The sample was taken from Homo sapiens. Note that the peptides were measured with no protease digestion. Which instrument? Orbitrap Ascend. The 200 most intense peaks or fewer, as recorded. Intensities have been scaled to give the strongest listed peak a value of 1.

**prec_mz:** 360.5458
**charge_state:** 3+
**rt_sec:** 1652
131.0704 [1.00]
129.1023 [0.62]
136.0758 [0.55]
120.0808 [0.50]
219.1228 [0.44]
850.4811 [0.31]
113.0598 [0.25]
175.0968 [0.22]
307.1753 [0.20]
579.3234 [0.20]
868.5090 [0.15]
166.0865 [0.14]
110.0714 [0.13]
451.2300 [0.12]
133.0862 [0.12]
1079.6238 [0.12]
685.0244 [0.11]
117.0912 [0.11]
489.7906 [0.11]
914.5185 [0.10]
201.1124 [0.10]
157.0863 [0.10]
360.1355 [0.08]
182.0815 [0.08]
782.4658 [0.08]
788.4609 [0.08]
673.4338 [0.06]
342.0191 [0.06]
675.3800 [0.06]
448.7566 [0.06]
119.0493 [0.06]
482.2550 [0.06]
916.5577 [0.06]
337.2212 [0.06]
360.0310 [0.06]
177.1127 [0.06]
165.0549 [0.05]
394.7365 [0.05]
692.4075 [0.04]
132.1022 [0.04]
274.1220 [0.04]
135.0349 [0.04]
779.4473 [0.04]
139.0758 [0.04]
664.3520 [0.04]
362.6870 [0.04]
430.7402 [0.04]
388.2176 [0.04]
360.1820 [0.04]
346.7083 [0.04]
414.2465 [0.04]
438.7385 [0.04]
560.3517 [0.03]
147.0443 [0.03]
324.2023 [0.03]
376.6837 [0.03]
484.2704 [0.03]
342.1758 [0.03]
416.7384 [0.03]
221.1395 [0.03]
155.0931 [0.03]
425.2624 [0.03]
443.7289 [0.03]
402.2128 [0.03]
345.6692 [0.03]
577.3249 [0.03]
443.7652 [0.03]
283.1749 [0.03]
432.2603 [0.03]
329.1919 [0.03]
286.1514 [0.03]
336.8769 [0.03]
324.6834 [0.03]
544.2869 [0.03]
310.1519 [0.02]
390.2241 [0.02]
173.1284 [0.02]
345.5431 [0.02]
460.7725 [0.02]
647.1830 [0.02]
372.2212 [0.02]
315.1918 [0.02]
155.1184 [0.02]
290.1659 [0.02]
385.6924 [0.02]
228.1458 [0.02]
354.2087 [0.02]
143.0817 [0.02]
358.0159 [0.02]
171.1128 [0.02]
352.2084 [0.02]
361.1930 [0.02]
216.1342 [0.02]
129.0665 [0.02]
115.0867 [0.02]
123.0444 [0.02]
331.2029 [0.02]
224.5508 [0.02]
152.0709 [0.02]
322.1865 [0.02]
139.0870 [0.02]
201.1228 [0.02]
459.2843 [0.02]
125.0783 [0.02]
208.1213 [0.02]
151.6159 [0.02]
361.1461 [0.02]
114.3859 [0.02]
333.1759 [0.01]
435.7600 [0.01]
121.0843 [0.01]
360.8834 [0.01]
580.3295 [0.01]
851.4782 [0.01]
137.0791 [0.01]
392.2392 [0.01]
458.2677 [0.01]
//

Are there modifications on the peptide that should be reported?
Modifications to report: none.

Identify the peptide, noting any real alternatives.
TKASLKERF
Probability: 0.99

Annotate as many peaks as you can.
120.0808 → Imm-F
121.0843 → Imm-F 13C
166.0865 → y1
283.1749 → b3-H2O
290.1659 → y4++
322.1865 → y2
346.7083 → y5++
388.2176 → b4
390.2241 → y6++
414.2465 → int. KER
416.7384 → y7-H2O++
451.2300 → y3
484.2704 → b5-NH3
489.7906 → y8++
579.3234 → y4
580.3295 → y4 13C
675.3800 → y5-NH3
692.4075 → y5
779.4473 → y6
850.4811 → y7
851.4782 → y7 13C
1079.6238 → prec

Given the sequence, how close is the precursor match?
Theoretical m/z = 360.5451, thus error = +1.9 ppm.

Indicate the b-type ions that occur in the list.
b4.